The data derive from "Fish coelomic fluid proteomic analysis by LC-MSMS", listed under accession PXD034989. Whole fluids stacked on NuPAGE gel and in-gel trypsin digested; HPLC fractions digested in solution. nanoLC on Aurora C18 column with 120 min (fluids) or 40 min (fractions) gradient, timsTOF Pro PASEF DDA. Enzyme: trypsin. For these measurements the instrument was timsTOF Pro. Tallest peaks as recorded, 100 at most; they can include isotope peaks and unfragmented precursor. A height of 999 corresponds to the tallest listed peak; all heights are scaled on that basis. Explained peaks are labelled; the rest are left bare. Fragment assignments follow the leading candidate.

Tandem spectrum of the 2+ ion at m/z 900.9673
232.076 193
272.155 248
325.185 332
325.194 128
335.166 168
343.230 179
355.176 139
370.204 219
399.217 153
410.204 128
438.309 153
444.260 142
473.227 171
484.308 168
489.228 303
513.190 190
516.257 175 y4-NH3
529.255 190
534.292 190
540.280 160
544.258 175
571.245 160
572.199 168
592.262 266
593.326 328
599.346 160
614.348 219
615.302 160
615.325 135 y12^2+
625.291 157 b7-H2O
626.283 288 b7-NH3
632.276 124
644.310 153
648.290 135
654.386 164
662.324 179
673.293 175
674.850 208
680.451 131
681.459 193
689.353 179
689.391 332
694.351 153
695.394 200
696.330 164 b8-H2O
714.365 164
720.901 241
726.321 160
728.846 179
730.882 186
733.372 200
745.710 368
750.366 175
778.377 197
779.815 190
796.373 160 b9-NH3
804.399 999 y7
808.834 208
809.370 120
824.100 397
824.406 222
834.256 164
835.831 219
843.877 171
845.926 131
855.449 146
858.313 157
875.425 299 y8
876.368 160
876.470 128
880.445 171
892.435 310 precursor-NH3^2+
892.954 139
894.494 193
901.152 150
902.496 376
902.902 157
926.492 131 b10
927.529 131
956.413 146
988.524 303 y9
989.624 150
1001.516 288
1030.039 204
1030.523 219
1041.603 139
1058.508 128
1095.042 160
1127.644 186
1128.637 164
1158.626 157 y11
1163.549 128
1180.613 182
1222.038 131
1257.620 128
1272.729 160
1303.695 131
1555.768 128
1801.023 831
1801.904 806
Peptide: GATDINAAVLAGVDMINR, probability 90%
Neutral mass: 1799.920 Da; Residues whose order the peaks leave open: G1-N6, A8-V9, G12-R18